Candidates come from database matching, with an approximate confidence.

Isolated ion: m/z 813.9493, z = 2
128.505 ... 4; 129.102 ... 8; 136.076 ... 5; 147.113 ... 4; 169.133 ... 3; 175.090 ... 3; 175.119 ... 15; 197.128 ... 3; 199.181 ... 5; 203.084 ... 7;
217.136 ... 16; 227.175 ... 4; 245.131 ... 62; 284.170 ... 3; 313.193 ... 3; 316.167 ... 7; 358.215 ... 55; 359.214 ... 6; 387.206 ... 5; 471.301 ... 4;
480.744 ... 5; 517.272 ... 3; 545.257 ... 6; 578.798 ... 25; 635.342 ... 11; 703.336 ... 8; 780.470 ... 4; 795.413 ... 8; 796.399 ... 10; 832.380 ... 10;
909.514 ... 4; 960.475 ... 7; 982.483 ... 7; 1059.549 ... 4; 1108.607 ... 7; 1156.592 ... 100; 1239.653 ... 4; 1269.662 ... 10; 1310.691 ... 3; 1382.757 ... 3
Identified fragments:
mz,ion
169.133,int(PV-CO)
175.119,y1
197.128,int(PV)
199.181,int(LI-CO)
217.136,a2
227.175,int(LI)
245.131,b2
358.215,b3
471.301,b4
480.744,y8 2+
517.272,y4
578.798,y10 2+
635.342,y11 2+
703.336,y6
832.380,y7
960.475,y8
1059.549,y9
1156.592,y10
1382.757,y12
Candidates:
  MLIIPVKEGENIDR | 0.99
PTMs: none; Elemental formula: C71H123N19O22S; Calculated mass: 1625.8811 Da; Mass error: +1.8 ppm; Intensity explained: 74%; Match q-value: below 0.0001; Observed mass: 1625.884 Da; Order taken from the database: M1-L2, G9-E10, N11-D13

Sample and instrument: Source organism: Maribacter sp. MAR_2009_72. Sample details: strain: MAR_2009_72 (DSM 29384); material: cells; medium: HaHa_100V with 0.3 g/L casamino acids; treatment: galactose; dose: 2 g/L; time: harvest at OD600 0.25. The protease here was trypsin. MS2 spectra: HCD, acquired on Q Exactive HF.